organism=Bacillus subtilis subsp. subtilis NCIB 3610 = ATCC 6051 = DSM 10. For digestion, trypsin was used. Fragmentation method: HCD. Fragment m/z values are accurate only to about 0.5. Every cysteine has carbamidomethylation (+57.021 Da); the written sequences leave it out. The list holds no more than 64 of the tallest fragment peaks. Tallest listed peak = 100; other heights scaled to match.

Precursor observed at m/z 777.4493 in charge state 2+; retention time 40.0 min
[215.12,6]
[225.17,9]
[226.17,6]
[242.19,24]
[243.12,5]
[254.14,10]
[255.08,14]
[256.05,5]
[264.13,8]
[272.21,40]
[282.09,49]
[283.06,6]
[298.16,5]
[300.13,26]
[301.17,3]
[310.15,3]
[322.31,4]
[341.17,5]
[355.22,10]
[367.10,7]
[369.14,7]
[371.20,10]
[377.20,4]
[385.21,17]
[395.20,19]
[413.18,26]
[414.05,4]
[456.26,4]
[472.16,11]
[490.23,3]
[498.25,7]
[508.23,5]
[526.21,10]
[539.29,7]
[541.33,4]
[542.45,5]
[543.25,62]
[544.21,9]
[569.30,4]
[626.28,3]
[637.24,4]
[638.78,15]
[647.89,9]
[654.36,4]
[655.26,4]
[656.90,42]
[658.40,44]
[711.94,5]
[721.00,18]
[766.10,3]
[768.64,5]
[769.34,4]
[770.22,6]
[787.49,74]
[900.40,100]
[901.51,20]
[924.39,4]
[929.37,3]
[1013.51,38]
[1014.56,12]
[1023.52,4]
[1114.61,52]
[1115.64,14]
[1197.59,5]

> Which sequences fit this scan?
- LKPTTILEDATVPR	0.99

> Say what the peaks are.
b2-17 = 225.17; b2 = 242.19; y2-18 = 254.14; y2-17 = 255.08; y2 = 272.21; b3-17 = 322.31; y3 = 371.20; y7-18^2+ = 385.21; y4 = 472.16; y5-17 = 526.21; b5 = 541.33; y5 = 543.25; y5 M+1 = 544.21; a6 = 626.28; b6-17 = 637.24; y12-18^2+ = 647.89; b6 = 654.36; y12^2+ = 656.90; y6 = 658.40; y13^2+ = 721.00; y7-18 = 769.34; y7 = 787.49; y8 = 900.40; y8 M+1 = 901.51; y9 = 1013.51; y9 M+1 = 1014.56; y10 = 1114.61; y10 M+1 = 1115.64; y11-18 = 1197.59